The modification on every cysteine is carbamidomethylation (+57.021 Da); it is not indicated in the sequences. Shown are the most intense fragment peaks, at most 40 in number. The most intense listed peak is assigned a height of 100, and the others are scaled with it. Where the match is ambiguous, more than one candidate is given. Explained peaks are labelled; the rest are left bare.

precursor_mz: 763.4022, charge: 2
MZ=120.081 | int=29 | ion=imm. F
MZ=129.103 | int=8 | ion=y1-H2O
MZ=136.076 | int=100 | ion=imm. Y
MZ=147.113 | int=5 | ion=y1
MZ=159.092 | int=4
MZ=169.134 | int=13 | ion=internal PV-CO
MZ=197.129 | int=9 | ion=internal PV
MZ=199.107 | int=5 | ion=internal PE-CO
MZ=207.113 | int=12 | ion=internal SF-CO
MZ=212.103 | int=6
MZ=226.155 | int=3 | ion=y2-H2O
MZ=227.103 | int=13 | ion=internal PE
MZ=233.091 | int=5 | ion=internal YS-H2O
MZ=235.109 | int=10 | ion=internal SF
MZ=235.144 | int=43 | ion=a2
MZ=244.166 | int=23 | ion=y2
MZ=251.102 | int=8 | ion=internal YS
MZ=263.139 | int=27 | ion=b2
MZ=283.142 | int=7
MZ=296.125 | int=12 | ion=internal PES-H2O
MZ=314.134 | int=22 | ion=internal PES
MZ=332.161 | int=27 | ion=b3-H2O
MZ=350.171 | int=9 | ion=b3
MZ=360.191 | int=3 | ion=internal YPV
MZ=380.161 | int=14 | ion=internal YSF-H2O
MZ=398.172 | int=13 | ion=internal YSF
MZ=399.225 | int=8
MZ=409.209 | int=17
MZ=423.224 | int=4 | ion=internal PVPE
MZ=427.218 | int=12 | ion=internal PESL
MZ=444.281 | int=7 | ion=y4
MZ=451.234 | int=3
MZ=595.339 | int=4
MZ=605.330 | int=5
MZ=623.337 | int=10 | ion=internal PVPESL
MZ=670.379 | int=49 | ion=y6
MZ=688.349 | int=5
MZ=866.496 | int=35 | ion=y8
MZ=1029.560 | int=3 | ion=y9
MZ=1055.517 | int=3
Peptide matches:
#1 VYSFYPVPESLPK	confident, 99%
PTMs: none; Calculated monoisotopic mass: 1524.7864 Da; Error: +2.2 ppm; Matched intensity: 90%; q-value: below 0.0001; Protein match: beta-N-acetylhexosaminidase (FUT82_07365, A0A0B7GSA8); Observed mass: 1524.790 Da; Order not shown by the fragments: V1-Y2, P6-V7, P8-E9, S10-L11

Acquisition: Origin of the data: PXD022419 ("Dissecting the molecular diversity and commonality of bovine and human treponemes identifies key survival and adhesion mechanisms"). The sample: material: cell pellet. The protease used was trypsin. Source instrument: Q Exactive.